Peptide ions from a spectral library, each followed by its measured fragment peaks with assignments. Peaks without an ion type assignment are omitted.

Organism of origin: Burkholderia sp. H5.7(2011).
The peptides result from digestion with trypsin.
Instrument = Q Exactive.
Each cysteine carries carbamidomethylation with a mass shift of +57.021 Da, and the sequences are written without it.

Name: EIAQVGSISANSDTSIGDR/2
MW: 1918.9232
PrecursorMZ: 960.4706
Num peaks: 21
175.119 29 y1
200.102 41 internal AQ
215.139 23 a2
243.133 13 b2
296.160 10 b3-H2O
313.188 11 internal IAQ
424.219 13 b4-H2O
442.230 14 b4
460.254 7 y4
523.289 10 b5-H2O
541.302 11 b5
580.318 8 b6-H2O
648.333 9 y6
850.382 10 y8
964.432 14 y9
1035.468 25 y10
1122.510 84 y11
1235.600 11 y12
1322.607 26 y13
1379.643 100 y14
1478.689 30 y15
Est. probability: 0.99

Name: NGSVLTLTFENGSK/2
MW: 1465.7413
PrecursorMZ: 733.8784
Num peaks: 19
129.102 19 y1-H2O
172.071 35 b2
185.165 8 internal VL-CO
213.160 24 internal VL
215.139 8 internal LT
241.092 100 b3-H2O
259.103 34 b3
291.166 6 y3
340.160 48 b4-H2O
358.171 9 b4
405.209 27 y4
534.251 22 y5
681.321 29 y6
782.367 59 y7
895.455 38 y8
996.498 70 y9
1092.563 7 y10-NH3
1109.577 57 y10
1208.649 16 y11
Est. probability: 0.99

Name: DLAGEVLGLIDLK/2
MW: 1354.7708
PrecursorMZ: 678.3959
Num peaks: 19
101.072 7 internal AG-CO
129.066 8 internal AG
129.103 7 y1-H2O
147.113 7 y1
201.124 100 a2
229.119 67 b2
258.109 11 internal AGE
260.197 15 y2
286.141 7 internal GEV
300.155 9 b3
357.176 12 b4
375.223 14 y3
399.225 8 internal GEVL
486.220 3 b5
488.309 10 y4
658.416 27 y6
771.499 21 y7
870.567 9 y8
1127.661 3 y11
Est. probability: 0.99

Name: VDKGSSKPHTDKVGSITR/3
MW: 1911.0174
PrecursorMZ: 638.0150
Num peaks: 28
175.119 11 y1
187.107 9 a2
215.102 7 b2
216.134 7 internal SK
235.119 7 internal PH
244.129 21 b5++
488.775 7 y9++
533.305 35 y5
566.648 57 y16+++
576.789 7 b11++
596.823 9 y11-H2O++
604.989 38 y17+++
632.010 29 precursor-H2O+++
640.834 5 b12++
669.876 8 y12++
702.381 6 b7
713.392 11 y13++
756.911 13 y14++
757.415 15 y14++ 13C
760.470 22 y7
776.414 19 y15-H2O++
785.421 100 y15++
849.469 22 y16++
875.488 12 y8
906.979 7 y17++
907.488 13 y17++ 13C
976.544 17 y9
1210.652 28 y11
Est. probability: 0.99